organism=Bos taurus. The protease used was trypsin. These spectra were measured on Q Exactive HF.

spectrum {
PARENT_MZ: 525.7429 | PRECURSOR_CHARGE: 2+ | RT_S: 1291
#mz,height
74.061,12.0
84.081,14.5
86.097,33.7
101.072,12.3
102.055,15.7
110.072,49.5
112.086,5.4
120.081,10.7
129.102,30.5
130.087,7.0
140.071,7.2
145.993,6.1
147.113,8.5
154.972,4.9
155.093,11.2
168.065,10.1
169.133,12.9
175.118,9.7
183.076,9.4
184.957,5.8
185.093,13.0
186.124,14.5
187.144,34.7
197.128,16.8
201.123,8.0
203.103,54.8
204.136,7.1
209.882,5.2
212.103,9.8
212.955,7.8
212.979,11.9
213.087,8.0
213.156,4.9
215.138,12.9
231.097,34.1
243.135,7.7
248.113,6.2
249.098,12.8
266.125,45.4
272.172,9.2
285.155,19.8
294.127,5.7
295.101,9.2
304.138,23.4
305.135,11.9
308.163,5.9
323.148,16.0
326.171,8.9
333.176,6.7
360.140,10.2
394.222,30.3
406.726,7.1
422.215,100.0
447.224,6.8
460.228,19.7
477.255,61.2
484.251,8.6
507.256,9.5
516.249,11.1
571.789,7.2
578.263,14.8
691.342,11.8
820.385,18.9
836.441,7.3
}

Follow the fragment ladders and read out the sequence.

Charge 2+ and m/z 525.7429 put the neutral mass of the precursor at 1049.471 Da.

y series read C-terminus first; origin at water plus a proton (19.018):
y1 147.113: +128.095 = K
y2 204.136: +57.023 = G
y3 333.176: +129.040 = E
y4 447.224: +114.048 = N
y5 578.263: +131.039 = M
y6 691.342: +113.079 = L/I
y7 820.385: +129.043 = E
MH+ - last y ion: 230.09 = a gap (could be E + T, or M + V, in either order)

We read the b series from the N-terminus, starting from a proton (1.007):
b2 231.097: +230.090 = a gap (could be E + T, or M + V, in either order)
b3 360.140: +129.043 = E

These singly charged ions give only part of the sequence: {230.090}ELMNEGK. Any L could be I.

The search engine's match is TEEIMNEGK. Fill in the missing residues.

TE accounts for the 230.090 gap (calc. 230.090).
Its calculated mass is 1049.470 Da, and the precursor gives 1049.471.

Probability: 99%
Interpreted peaks: a2 203.103 | b2 231.097 | immonium L/I 86.097 | y1-H2O 129.102 | y7 820.385 | immonium E 102.055 | y5 578.263 | immonium K-NH3 84.081 | y2-H2O 186.124 | a1 74.061 | y6 691.342 | b3 360.140 | y1 147.113 | b2-H2O 213.087 | y2 204.136 | y1-NH3 130.087 | y4 447.224 | y3 333.176